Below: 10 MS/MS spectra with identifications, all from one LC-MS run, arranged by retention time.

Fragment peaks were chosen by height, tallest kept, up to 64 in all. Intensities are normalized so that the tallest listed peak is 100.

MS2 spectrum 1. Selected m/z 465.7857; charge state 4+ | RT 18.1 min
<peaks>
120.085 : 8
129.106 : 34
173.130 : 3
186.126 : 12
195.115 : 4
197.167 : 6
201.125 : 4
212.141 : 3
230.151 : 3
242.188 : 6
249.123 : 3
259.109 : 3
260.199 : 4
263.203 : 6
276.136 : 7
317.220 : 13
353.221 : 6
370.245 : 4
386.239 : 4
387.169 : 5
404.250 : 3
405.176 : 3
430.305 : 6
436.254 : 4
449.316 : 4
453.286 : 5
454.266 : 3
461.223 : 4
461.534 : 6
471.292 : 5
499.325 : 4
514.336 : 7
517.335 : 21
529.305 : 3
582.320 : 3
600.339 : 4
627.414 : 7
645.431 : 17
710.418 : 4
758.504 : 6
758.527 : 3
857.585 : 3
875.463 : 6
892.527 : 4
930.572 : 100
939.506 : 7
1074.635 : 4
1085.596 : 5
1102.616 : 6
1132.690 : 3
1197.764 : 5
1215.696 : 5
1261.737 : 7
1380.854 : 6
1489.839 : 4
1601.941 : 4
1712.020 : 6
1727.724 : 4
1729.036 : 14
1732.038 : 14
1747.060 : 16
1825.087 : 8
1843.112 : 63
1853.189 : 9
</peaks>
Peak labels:
260.199 → y2 +KL
317.220 → y3 +G
430.305 → y4 +L
517.335 → y5 +S
645.431 → y6 +K
758.504 → y7 +L
857.585 → y8 +V
1132.690 → y10 +FQ
1261.737 → y11 +E
1732.038 → y15
242.188 → b2 +KL
370.245 → b3 +Q
471.292 → b4 +T
1102.616 → b9
1215.696 → b10 +L
1729.036 → b15
499.325 → y5-H2O
627.414 → y6-H2O
1601.941 → y14-NH3
353.221 → b3-NH3
453.286 → b4-H2O
454.266 → b4-NH3
710.418 → b6-H2O
1085.596 → b9-NH3
1712.020 → b15-NH3
1074.635 → a9
461.534 → prec-NH3++++
930.572 → prec++
386.239 → KSLG internal
387.169 → EFQ-H2O internal
405.176 → EFQ internal
Interpretation: KLQTKEFQVLKSLGKL
Certainty: 0.99

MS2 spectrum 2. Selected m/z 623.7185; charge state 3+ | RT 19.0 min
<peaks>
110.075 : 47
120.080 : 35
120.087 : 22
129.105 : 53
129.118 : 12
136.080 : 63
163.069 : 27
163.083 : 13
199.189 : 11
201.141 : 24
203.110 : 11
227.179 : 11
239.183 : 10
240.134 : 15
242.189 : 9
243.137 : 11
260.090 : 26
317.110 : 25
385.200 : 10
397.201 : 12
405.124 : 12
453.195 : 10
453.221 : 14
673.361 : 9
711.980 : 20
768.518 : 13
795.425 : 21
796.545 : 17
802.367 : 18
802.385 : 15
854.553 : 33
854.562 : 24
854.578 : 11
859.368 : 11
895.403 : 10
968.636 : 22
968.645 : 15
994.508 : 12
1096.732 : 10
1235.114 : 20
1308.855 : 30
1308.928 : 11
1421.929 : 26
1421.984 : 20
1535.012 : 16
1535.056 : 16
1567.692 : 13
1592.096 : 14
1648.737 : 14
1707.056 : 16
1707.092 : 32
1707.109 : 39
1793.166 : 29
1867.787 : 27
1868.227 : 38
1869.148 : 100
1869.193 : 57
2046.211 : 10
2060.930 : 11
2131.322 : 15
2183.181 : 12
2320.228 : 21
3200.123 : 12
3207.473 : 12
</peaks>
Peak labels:
163.069 → y2 +SG
968.636 → b8
1096.732 → b9 +K
1308.855 → b11 +VI
1421.984 → b12 +I
1535.056 → b13 +L
1592.096 → b14 +G
796.545 → b14++
1707.092 → b15 +D
260.090 → y3-H2O
317.110 → y4-H2O
854.553 → y16-H2O++
Interpretation: (ac)-TSRKKVLLKVIILGDSG
Certainty: 0.85

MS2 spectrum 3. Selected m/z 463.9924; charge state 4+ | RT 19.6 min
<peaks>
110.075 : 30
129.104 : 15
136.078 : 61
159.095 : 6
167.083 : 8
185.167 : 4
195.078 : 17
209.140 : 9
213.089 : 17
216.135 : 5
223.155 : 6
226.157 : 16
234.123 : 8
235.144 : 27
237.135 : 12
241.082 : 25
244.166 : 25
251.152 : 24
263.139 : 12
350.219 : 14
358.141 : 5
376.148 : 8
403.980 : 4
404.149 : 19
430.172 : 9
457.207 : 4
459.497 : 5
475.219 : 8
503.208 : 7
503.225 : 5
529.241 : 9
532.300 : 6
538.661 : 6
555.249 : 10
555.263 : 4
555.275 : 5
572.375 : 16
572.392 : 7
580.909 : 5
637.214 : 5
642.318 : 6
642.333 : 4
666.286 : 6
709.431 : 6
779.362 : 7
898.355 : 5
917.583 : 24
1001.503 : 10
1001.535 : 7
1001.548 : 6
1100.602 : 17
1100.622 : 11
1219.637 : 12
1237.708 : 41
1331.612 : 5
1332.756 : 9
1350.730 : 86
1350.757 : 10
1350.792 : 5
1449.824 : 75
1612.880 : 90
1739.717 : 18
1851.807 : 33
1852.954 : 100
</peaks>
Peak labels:
244.166 → y2 +PK
572.375 → y5 +LSK
709.431 → y6 +H
1001.535 → y8 +YE
1100.602 → y9 +V
1350.757 → y11 +LH
1449.824 → y12 +V
1612.880 → y13 +Y
241.082 → b2 +(pyro)-QE
404.149 → b3 +Y
503.208 → b4 +V
1219.637 → y10-H2O
1332.756 → y11-H2O
213.089 → a2
376.148 → a3
475.219 → a4
459.497 → prec-H2O++++
1852.954 → prec
350.219 → VLH internal
430.172 → YEH internal
529.241 → HVYE internal
136.078 → immonium Y
Interpretation: (pyro)-QEYVLHVYEHLSKPK
Certainty: 0.99

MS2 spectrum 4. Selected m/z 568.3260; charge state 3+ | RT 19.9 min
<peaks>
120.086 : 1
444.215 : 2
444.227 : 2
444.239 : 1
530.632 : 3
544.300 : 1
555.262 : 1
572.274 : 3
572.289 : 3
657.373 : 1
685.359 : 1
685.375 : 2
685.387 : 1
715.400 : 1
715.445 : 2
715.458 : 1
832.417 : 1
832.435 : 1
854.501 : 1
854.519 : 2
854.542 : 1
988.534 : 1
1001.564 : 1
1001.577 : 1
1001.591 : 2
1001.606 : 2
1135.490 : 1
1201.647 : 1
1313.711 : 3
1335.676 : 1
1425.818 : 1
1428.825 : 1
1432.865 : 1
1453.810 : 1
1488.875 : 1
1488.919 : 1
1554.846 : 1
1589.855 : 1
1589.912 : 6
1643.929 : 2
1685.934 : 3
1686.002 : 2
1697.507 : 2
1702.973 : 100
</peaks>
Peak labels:
715.445 → y6
444.215 → b4
572.274 → b5 +Q
685.359 → b6 +I
832.435 → b7 +F
988.534 → b8 +R
544.300 → b9++ +V
1201.647 → b10 +N
854.519 → y7-NH3
1001.591 → y8-NH3
555.262 → b5-NH3
1453.810 → b12-NH3
1554.846 → b13-NH3
1702.973 → prec
Interpretation: RDTAQIFRVNLRTL
Certainty: 0.90

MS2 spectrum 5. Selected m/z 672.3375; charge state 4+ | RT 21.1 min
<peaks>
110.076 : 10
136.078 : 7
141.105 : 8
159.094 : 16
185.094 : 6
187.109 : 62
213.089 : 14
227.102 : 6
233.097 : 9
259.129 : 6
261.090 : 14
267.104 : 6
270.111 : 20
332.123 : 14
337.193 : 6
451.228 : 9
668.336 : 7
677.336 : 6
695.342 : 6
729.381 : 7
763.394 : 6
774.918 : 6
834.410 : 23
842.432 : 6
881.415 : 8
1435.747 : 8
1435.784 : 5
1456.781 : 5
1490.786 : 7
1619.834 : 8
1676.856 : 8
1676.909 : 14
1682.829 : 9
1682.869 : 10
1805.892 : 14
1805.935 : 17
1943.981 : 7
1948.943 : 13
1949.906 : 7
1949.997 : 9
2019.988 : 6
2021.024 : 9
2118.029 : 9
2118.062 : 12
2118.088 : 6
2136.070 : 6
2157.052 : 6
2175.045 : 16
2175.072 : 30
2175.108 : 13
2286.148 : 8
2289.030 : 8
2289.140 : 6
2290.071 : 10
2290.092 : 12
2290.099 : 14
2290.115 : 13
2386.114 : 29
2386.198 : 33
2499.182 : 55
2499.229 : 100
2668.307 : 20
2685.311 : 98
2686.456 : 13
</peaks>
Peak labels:
187.109 → y2 +PA
1435.747 → y12
774.918 → y13++ +L
1676.909 → y14 +Q
1805.935 → y15 +E
2136.070 → y18 +GSW
695.342 → b8
881.415 → b9 +W
2021.024 → b18
2386.198 → b21 +HEV
2118.062 → y18-H2O
2286.148 → y20-H2O
677.336 → b8-H2O
270.111 → PDG internal
159.094 → immonium W
Interpretation: LPDGPAGSWEQLIQERRSHEVNPA
Certainty: 0.90

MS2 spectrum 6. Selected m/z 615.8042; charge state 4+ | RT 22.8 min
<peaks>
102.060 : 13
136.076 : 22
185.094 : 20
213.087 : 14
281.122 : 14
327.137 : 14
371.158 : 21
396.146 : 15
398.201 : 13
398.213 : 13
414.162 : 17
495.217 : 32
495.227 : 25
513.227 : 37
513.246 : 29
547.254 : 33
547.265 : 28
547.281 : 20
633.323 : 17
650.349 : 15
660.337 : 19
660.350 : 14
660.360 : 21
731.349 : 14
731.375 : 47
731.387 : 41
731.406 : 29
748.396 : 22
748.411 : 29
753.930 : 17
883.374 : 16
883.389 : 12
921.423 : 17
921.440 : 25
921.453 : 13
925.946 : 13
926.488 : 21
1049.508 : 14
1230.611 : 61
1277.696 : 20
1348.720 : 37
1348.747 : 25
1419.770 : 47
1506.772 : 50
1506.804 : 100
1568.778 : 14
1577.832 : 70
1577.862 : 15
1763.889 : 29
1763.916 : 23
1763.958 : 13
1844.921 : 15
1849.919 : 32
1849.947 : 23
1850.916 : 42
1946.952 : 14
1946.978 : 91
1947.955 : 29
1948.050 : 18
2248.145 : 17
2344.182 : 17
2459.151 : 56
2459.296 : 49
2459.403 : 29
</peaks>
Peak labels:
633.323 → y5
1277.696 → y10
1348.720 → y11 +A
1419.770 → y12 +A
1506.804 → y13 +S
1577.832 → y14 +A
1763.916 → y16 +GE
1850.916 → y17 +S
1947.955 → y18 +P
2248.145 → y22
213.087 → b2 +DP
414.162 → b5 +GGS
513.227 → b6 +V
883.374 → b10
396.146 → b5-H2O
495.217 → b6-H2O
185.094 → a2
1230.611 → prec++
371.158 → PSGE internal
398.201 → PGGSV internal
Interpretation: DPGGSVPSGEASAAFERLVKENSR
Certainty: 0.90

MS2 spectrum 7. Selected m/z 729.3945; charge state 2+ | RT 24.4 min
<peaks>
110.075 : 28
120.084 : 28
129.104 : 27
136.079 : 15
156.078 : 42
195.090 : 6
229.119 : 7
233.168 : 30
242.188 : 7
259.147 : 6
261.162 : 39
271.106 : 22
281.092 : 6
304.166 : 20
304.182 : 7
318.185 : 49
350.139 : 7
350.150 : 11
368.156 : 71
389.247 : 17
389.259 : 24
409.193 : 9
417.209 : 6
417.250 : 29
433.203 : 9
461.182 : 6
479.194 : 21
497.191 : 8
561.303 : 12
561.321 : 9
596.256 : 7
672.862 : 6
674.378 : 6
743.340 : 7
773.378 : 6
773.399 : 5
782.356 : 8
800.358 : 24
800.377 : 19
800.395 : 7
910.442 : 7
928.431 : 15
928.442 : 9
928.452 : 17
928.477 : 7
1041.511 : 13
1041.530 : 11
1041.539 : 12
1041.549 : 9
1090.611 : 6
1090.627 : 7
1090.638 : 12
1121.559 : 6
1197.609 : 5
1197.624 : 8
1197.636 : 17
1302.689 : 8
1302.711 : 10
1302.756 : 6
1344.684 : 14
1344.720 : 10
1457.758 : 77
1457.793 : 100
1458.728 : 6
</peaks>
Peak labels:
156.078 → y1 +H
271.106 → y2 +D
368.156 → y3 +P
497.191 → y4 +E
596.256 → y5 +V
743.340 → y6 +F
800.358 → y7 +G
928.452 → y8 +K
1041.539 → y9 +I
1197.624 → y11 +GV
1344.684 → y12 +F
672.862 → y12++
261.162 → b2 +IF
318.185 → b3 +G
417.250 → b4 +V
1090.627 → b10
1302.711 → b12 +PD
350.150 → y3-H2O
479.194 → y4-H2O
782.356 → y7-H2O
910.442 → y8-H2O
233.168 → a2
229.119 → VE internal
242.188 → IK internal
304.166 → FGV internal
Interpretation: IFGVIKGFVEPDH
Certainty: 0.99

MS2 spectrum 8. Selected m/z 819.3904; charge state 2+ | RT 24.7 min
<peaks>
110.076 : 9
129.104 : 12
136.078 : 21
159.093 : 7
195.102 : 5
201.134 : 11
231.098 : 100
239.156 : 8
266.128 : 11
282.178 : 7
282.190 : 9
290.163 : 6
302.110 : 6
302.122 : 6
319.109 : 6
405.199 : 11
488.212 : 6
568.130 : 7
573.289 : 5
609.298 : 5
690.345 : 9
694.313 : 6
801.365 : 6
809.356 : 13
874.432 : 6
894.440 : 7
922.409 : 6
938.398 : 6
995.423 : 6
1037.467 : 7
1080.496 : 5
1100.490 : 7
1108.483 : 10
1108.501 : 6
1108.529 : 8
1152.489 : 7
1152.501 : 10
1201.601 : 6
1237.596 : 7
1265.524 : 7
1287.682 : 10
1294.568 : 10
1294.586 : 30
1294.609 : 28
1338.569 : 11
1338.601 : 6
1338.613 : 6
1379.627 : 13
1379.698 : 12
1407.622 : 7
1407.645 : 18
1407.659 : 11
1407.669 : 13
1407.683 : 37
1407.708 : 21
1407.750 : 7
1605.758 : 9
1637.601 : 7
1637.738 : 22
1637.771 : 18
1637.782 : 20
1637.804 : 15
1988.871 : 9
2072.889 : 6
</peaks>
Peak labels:
231.098 → y2 +PD
874.432 → y8
1037.467 → y9 +Y
1152.501 → y10 +D
1338.601 → y11 +W
1237.596 → b10
1294.586 → b11 +G
1407.683 → b12 +I
282.178 → b3-H2O
1637.771 → prec
488.212 → SVWD internal
136.078 → immonium Y
159.093 → immonium W
Interpretation: LSVWDYAHQHGIPD
Certainty: 0.99

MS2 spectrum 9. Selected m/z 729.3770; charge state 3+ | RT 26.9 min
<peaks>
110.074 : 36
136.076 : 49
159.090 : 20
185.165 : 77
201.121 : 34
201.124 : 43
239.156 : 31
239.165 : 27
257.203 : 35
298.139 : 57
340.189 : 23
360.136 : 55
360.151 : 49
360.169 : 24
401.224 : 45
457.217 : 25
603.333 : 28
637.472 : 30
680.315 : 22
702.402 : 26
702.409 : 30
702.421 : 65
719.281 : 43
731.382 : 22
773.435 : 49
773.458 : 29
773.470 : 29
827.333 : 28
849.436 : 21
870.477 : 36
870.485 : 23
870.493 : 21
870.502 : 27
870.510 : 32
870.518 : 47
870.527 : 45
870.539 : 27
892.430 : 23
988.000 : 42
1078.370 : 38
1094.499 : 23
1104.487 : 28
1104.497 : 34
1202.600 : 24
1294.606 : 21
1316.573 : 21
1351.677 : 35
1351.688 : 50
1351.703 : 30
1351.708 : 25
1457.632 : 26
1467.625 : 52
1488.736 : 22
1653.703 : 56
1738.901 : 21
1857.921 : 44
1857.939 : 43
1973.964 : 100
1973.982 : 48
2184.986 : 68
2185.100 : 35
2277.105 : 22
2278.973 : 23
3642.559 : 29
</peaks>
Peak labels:
702.409 → y6
773.458 → y7 +A
870.502 → y8 +P
1351.703 → y12
1488.736 → y13 +H
1973.964 → y18
1202.600 → b11
185.165 → a2
110.074 → immonium H
136.076 → immonium Y
Interpretation: IVDGDVVHGFYNPAVSRIVE
Certainty: 0.90

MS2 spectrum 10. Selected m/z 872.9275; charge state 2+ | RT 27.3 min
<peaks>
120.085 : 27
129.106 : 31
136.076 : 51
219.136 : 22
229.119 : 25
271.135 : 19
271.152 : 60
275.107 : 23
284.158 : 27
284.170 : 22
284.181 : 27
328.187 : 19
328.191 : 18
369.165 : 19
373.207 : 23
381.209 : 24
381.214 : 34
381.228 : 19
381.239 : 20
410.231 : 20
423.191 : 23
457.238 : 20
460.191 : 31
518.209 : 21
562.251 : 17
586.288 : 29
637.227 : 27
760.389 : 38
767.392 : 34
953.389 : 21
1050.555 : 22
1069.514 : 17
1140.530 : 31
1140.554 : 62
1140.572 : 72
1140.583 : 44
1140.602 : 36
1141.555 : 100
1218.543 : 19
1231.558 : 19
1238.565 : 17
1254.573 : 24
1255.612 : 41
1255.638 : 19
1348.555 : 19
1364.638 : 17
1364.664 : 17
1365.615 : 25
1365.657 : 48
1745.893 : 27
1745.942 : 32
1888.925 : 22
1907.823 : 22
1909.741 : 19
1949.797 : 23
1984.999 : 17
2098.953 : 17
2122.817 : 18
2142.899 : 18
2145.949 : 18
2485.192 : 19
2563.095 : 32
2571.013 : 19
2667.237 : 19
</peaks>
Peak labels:
284.158 → y3 +PPA
381.214 → y4 +P
1140.572 → y10
229.119 → b2 +LD
328.187 → b3 +V
1364.638 → b11
136.076 → immonium Y
Interpretation: LDVYNPFETREPPPA
Certainty: 0.90

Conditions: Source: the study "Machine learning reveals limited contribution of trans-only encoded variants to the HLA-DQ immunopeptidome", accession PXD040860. Species sampled: Homo sapiens. HLA-DQ affinity purification with SPVL3 antibody from cell pellets, acid elution, offline C18 RP-HPLC fractionation at pH 2 (2-min fractions), with iRT peptides added; nanoLC C18 gradient, TripleTOF 5600, positive mode IDA with CID. Recorded for this sample: run type: fraction series; strain: IHW09072; material: HLA-homozygous B lymphoblastoid cells; medium: RPMI with 15% fetal bovine serum and sodium pyruvate; extract: HLA-DQ-bound peptides (SPVL3 antibody affinity eluate); fraction: RP-HPLC fraction 23. Protease treatment was omitted before the peptides were measured. Measured on TripleTOF 5600.